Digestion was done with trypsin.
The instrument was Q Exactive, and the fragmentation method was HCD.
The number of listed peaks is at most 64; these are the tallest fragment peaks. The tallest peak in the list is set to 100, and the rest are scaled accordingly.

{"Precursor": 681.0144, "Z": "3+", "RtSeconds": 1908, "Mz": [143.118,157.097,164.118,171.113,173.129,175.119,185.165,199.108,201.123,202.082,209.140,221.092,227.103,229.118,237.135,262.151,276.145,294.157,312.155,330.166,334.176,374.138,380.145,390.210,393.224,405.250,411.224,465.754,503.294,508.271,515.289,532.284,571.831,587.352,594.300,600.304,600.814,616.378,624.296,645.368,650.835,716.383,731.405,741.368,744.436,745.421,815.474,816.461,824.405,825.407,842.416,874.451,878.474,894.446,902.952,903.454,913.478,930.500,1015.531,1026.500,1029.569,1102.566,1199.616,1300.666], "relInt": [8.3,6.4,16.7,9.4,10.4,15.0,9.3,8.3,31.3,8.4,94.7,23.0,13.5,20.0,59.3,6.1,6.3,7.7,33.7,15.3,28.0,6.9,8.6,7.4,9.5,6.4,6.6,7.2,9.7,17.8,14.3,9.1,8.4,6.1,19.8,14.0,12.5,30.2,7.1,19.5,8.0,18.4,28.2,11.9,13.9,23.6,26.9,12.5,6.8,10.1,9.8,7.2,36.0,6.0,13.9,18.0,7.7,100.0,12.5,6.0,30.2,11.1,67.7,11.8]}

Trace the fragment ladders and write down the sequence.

Precursor m/z 681.0144 at 3+ works out to 2040.021 Da neutral mass.

y series | from C-terminus | start H2O + H+ (19.018):
y1 175.119: +156.101 = R
y2 262.151: +87.032 = S
y3 390.210: +128.059 = Q
y4 503.294: +113.084 = L/I
y5 616.378: +113.084 = L/I
y6 731.405: +115.027 = D
y7 878.474: +147.069 = F
y8 1015.531: +137.057 = H
y9 1102.566: +87.035 = S
y10 1199.616: +97.050 = P
y11 1300.666: +101.050 = T
What is left from the last y ion to MH+: 740.36 = a stretch that the mass alone does not identify

b series, read from the N-terminus, beginning at a proton (1.007):
b2 237.135: +236.128 = a gap that could be H + V
b3 294.157: +57.022 = G
b4 393.224: +99.067 = V
b6 594.300: +201.076 = a gap that could be N + S
b7 741.368: +147.068 = F
b8 842.416: +101.048 = T
b10 1026.500: +184.084 = a gap that could be P + S

So far the sequence reads <gap 236.128>GV<gap 201.076>FTPSHFDLLQSR, with masses in place of the unread parts. L stands for leucine or isoleucine, which have the same mass.

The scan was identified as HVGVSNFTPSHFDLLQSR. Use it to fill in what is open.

236.128: HV, 236.127 by calculation
201.076: SN, 201.075 by calculation
Whole peptide: calculated 2040.018 Da, measured 2040.021.

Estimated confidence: 0.99
Fragment matches: {"y1+": 175.119, "y2+": 262.151, "y3+": 390.210, "y4+": 503.294, "y5+": 616.378, "y6+": 731.405, "y7+": 878.474, "y8+": 1015.531, "y8++": 508.271, "y9+": 1102.566, "y10+": 1199.616, "y11+": 1300.666, "y11++": 650.835, "y16++": 902.952, "b2+": 237.135, "b3+": 294.157, "b4+": 393.224, "b6+": 594.300, "b7+": 741.368, "b8+": 842.416, "b10+": 1026.500, "y16-NH3++": 894.446, "b3-H2O+": 276.145, "b8-H2O+": 824.405, "a2+": 209.140, "int. VG": 157.097, "int. TP-CO": 171.113, "int. TP": 199.108, "int. DL-CO": 201.123, "int. SN": 202.082, "int. DL": 229.118, "y16++ 13C": 903.454}